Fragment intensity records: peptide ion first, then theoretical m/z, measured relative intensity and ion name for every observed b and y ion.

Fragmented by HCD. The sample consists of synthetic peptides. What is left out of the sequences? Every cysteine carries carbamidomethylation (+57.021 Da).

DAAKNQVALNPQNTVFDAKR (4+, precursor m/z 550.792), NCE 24
175.119;881 "y1"
187.071;733 "b2"
258.108;151 "b3"
303.214;150 "y2"
314.656;883 "b6++"
364.190;1841 "b7++"
374.251;358 "y3"
386.203;144 "b4"
392.544;2429 "y10+++"
399.709;2454 "b8++"
430.558;551 "y11+++"
456.251;537 "b9++"
468.253;218 "y12+++"
475.756;154 "y8++"
489.278;582 "y4"
513.272;476 "b10++"
539.786;751 "y9++"
588.312;10000 "y10++"
628.305;2593 "b6"
636.346;856 "y5"
645.333;4438 "y11++"
648.353;256 "y17+++"
672.032;634 "y18+++"
701.875;2036 "y12++"
727.373;1279 "b7"
737.394;1425 "y13++"
786.928;200 "y14++"
798.410;2069 "b8"
911.495;411 "b9"
950.505;280 "y8"
1175.617;140 "y10"

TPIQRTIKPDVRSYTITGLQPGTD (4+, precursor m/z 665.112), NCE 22
134.045;223 "y1"
199.108;46 "b2"
235.092;699 "y2"
292.114;105 "y3"
389.167;7324 "y4"
405.745;64 "b7++"
469.793;249 "b8++"
517.225;103 "y5"
575.833;264 "b10++"
624.023;100 "b16+++"
625.367;51 "b11++"
654.349;51 "y18+++"
657.706;284 "b17+++"
676.713;1432 "b18+++"
714.407;2063 "b19+++"
757.094;10000 "b20+++"
808.452;335 "b22+++"
842.134;55 "b23+++"
935.531;225 "b16++"
986.055;174 "b17++"
1014.565;707 "b18++"
1071.108;938 "b19++"
1135.137;83 "b20++"

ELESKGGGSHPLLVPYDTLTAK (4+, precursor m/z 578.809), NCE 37
147.113;4082 "y1"
218.150;3523 "y2"
243.134;2573 "b2"
319.198;7793 "y3"
372.177;759 "b3"
432.282;3174 "y4"
454.740;6929 "y8++"
491.733;7476 "b10++"
533.329;5044 "y5"
540.259;3171 "b11++"
596.801;9453 "b12++"
644.325;6719 "b6"
648.356;10000 "y6"
653.344;8403 "b13++"
702.878;1913 "b14++"
811.420;7529 "y7"
890.449;1125 "b17++"
908.472;6807 "y8"
982.459;3975 "b10"

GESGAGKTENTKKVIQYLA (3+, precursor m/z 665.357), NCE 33
187.071;10000 "b2"
203.139;4319 "y2"
274.103;1467 "b3"
331.125;432 "b4"
366.202;400 "y3"
402.162;737 "b5"
459.183;243 "b6"
494.261;239 "y4"
516.733;107 "b11++"
644.828;765 "b13++"
688.326;402 "b8"
694.362;1057 "b14++"
704.396;327 "y12++"
750.904;1652 "b15++"
768.443;111 "y13++"
796.954;306 "y14++"
814.934;1921 "b16++"
817.369;410 "b9"
834.508;188 "y7"
860.983;620 "y16++"
896.465;2651 "b17++"
904.499;878 "y17++"
931.412;290 "b10"
1032.459;233 "b11"
1160.554;408 "b12"
1288.649;124 "b13"
1407.784;80 "y12"

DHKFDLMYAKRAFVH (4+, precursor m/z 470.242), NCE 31
156.077;8433 "y1"
253.093;2566 "b2"
255.145;626 "y2"
264.632;183 "b4++"
322.145;2057 "b5++"
331.187;755 "y8+++"
374.867;652 "y9+++"
378.687;1022 "b6++"
381.188;562 "b3"
402.214;132 "y3"
412.562;555 "y10+++"
414.746;2712 "y7++"
444.208;292 "b7++"
496.277;10000 "y8++"
528.257;912 "b4"
542.626;975 "y13+++"
561.797;5688 "y9++"
574.964;152 "b14+++"
588.312;133 "y14+++"
618.340;1501 "y10++"
629.352;258 "y5"
643.283;1521 "b5"
675.853;590 "y11++"
749.387;456 "y12++"
756.367;929 "b6"
757.447;218 "y6"
812.409;144 "b13++"
828.484;443 "y7"
887.408;300 "b7"
991.547;253 "y8"